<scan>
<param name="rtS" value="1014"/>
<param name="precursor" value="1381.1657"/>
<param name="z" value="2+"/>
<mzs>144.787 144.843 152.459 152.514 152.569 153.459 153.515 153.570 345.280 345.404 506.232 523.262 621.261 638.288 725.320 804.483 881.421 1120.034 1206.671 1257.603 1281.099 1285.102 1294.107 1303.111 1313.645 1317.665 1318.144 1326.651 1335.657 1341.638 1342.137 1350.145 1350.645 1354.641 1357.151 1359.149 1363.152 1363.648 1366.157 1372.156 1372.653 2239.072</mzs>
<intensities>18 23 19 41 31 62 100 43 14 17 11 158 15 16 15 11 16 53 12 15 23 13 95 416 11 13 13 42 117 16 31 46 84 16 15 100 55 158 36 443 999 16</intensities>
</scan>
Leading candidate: RVLGQLHGGPSSC(cam)SATGTNRSDQYGR
Certainty: 0.90
Could also be: nothing close
Modified residues: carbamidomethylation on C13 | Theoretical neutral mass: 2760.3110 Da | Precursor error: +2.1 ppm | Protein match: Protease 1 (P15636)
Fragment annotation:
  523.262 y4
  638.288 y5 +D
  725.320 y6 +S
  881.421 y7 +R
  1303.111 y25++
  804.483 b7
  2239.072 b22
  1120.034 b22++
  1294.107 b25++ +QYG
  506.232 y4-NH3
  621.261 y5-NH3
  1285.102 b25-H2O++
  1372.156 precursor-H2O++
  1372.653 precursor-NH3++

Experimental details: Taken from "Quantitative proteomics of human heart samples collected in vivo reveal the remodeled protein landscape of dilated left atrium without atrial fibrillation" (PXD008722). Taxon: Homo sapiens. Recorded for this sample: material: right atrium biopsy; clinical group: mitral valve regurgitation; fraction: 8. For digestion, trypsin was used. Mass spectrometer Q Exactive, fragmentation HCD.